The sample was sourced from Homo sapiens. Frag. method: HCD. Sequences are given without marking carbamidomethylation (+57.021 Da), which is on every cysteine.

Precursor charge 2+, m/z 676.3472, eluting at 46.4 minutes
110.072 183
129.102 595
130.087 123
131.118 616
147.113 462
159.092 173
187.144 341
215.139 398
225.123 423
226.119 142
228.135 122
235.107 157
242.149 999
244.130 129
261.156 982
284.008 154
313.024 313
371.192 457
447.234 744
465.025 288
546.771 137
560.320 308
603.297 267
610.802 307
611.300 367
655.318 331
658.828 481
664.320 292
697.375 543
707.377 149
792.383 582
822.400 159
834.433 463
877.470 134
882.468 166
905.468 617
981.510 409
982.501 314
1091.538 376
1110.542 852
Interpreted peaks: b2 at 242.149, y2 at 261.156, y8 at 1110.542, y3 at 447.234, b7 at 905.468, y1-H2O at 129.102, b6 at 792.383, y5 at 697.375, y6 at 834.433, y1 at 147.113, b3 at 371.192, b2-NH3 at 225.123, y7 at 981.510, b8 at 1091.538, y9-NH3^2+ at 611.300, b5 at 655.318, y4 at 560.320, y9-H2O^2+ at 610.802, b9^2+ at 603.297, immonium H at 110.072, immonium W at 159.092, y8-H2O^2+ at 546.771, a7 at 877.470, y2-NH3 at 244.130, y1-NH3 at 130.087
Best hit: LQEFHHLWNK (99%)
Modified residues: none
Error: -2.6 ppm
Matched intensity: 73%
Cleavages seen: 8 of 9
Protein match: Calpain-3 (CAPN3, P20807)
Location: 714-723
Residues the ladder does not order: L1-Q2